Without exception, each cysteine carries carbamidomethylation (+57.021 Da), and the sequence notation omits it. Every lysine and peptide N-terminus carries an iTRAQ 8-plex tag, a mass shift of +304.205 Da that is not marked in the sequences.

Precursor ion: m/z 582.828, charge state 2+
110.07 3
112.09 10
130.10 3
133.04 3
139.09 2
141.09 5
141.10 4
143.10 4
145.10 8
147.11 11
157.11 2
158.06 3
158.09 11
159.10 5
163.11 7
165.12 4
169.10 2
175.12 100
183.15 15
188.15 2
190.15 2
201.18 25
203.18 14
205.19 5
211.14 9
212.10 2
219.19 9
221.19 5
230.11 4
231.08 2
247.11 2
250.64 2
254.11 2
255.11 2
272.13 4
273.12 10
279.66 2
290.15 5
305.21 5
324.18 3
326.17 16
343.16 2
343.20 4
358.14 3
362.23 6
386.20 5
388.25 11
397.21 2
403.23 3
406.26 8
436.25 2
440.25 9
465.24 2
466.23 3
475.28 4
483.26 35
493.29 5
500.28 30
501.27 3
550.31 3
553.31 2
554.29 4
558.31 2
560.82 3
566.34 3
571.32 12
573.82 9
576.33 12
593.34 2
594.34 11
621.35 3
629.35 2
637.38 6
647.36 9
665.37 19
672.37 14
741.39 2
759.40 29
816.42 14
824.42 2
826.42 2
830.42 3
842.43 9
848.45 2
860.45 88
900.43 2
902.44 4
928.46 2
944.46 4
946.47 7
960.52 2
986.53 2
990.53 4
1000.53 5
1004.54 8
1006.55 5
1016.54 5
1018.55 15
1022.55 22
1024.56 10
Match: TSTAPLDR
P(correct): 99%
Alternative assignments: none close
Modifications: only the fixed ones
Molecular formula: C42[13C]7H85N14[15N]O17
Matched intensity: 49%
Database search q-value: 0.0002
Precursor neutral mass: 1163.641 Da
Ion assignments:
immonium R-NH3 112.09
int(AP-CO) 141.10
y1-H2O 157.11
y1-NH3 158.09
int(AP) 169.10
y1 175.12
int(PL-CO) 183.15
int(PL) 211.14
y4²⁺ 250.64
y2-NH3 273.12
y2 290.15
int(PLD) 326.17
y3-NH3 386.20
int(APLD) 397.21
y3 403.23
b1 406.26
b2-H2O 475.28
y4-NH3 483.26
b2 493.29
y4 500.28
y5-H2O 553.31
y5-NH3 554.29
a3 566.34
y5 571.32
prec-H2O²⁺ 573.82
b3-H2O 576.33
b3 594.34
a4 637.38
b4-H2O 647.36
b4 665.37
y6 672.37
y7-H2O 741.39
y7 759.40
b7 990.53

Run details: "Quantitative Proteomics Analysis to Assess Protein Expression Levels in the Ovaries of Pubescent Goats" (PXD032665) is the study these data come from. Derived from Capra hircus. Recorded for this sample: strain: Anhui white goat; material: ovary; itraq mix: prepubertal and pubertal ovaries. The digestion used trypsin. Spectra from Q Exactive HF.